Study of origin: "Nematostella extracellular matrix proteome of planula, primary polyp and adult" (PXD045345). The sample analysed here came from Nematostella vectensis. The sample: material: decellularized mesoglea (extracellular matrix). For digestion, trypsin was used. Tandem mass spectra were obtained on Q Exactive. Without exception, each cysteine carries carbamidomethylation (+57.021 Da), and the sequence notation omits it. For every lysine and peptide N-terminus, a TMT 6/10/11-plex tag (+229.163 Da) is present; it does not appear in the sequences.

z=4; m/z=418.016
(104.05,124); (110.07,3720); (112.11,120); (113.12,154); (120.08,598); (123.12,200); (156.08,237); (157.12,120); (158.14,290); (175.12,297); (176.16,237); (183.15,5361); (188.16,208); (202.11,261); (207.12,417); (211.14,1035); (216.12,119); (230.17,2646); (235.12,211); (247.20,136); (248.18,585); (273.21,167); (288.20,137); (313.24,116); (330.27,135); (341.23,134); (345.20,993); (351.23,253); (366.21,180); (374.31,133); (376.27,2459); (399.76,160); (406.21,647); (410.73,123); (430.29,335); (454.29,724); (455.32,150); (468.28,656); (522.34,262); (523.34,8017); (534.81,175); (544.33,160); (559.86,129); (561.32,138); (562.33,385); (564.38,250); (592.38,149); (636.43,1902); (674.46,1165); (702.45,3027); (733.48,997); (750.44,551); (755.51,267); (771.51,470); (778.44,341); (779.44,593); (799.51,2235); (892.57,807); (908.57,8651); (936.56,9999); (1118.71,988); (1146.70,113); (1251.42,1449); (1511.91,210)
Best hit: DKPHPIFK, probability 99%
Modified residues: only the fixed ones | Theoretical neutral mass: 1668.0331 Da | Matched intensity: 81% | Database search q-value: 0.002 | Protein match: DnaJ homolog subfamily B member 13 (NEMVEDRAFT_v1g188073, A7SC61) | Position in protein: 211-218 | Organism: Nematostella vectensis | Order taken from the database: none
Assignments:
(104.05,124) "?"; (110.07,3720) "immonium H"; (112.11,120) "?"; (113.12,154) "?"; (120.08,598) "immonium F"; (123.12,200) "?"; (156.08,237) "?"; (157.12,120) "?"; (158.14,290) "?"; (175.12,297) "?"; (176.16,237) "?"; (183.15,5361) "int PI-CO"; (188.16,208) "?"; (202.11,261) "?"; (207.12,417) "int PH-CO"; (211.14,1035) "int PI"; (216.12,119) "?"; (230.17,2646) "intact tag"; (235.12,211) "int PH"; (247.20,136) "?"; (248.18,585) "?"; (273.21,167) "?"; (288.20,137) "?"; (313.24,116) "?"; (330.27,135) "?"; (341.23,134) "?"; (345.20,993) "b1"; (351.23,253) "?"; (366.21,180) "?"; (374.31,133) "?"; (376.27,2459) "y1"; (399.76,160) "?"; (406.21,647) "?"; (410.73,123) "?"; (430.29,335) "?"; (454.29,724) "?"; (455.32,150) "int KP"; (468.28,656) "?"; (522.34,262) "?"; (523.34,8017) "y2"; (534.81,175) "?"; (544.33,160) "?"; (559.86,129) "?"; (561.32,138) "?"; (562.33,385) "?"; (564.38,250) "?"; (592.38,149) "int KPH"; (636.43,1902) "y3"; (674.46,1165) "a2"; (702.45,3027) "b2"; (733.48,997) "y4"; (750.44,551) "?"; (755.51,267) "?"; (771.51,470) "a3"; (778.44,341) "?"; (779.44,593) "?"; (799.51,2235) "b3"; (892.57,807) "?"; (908.57,8651) "a4"; (936.56,9999) "b4"; (1118.71,988) "a6"; (1146.70,113) "b6"; (1251.42,1449) "?"; (1511.91,210) "?"